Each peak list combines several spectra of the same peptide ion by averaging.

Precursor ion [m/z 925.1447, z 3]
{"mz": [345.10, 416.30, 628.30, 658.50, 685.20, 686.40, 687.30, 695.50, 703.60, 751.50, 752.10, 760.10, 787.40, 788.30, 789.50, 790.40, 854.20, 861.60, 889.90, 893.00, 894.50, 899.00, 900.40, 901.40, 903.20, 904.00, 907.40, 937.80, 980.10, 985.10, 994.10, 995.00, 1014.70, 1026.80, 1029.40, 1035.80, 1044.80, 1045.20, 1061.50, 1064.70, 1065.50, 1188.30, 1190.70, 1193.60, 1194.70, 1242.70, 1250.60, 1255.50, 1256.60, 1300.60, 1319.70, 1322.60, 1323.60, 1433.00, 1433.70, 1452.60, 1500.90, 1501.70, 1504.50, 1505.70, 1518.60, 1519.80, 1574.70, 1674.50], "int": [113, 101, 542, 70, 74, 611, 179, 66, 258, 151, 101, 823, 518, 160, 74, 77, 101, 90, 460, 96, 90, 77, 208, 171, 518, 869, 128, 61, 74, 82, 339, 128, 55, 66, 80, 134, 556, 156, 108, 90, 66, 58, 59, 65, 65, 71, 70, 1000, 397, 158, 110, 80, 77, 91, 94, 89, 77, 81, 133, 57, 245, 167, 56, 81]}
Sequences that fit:
1) ERPYLNLQVEYLPEEITPEWVR, probability 0.99
Modifications: none
Formula: C128H193N31O38
Explained intensity: 56%
From protein: Cytosolic neutral trehalase (ntp1, O42893)
Position in protein: 226-247
Fragment assignments:
| m/z | ion |
|---|---|
| 628.30 | y10(2+) |
| 685.20 | y11(2+) |
| 686.40 | y5 |
| 687.30 | y5+i |
| 703.60 | b11(2+) |
| 760.10 | b12(2+) |
| 787.40 | y6 |
| 788.30 | y6+i |
| 900.40 | y7 |
| 937.80 | b15(2+) |
| 985.10 | b16-H2O(2+) |
| 994.10 | b16(2+) |
| 1014.70 | b8 |
| 1029.40 | y8 |
| 1035.80 | b17-H2O(2+) or b17-NH3(2+) |
| 1044.80 | b17(2+) |
| 1242.70 | b10 |
| 1250.60 | b20(2+) |
| 1255.50 | y10 |
| 1256.60 | y10+i |
| 1300.60 | b21(2+) |
| 1322.60 | y21(2+) |
| 1501.70 | b12-NH3 |
| 1518.60 | b12 |

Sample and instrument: The sample analysed here came from Schizosaccharomyces pombe. Ion dissociation was performed by CID. The fragment scans are low resolution (about ±0.5 m/z).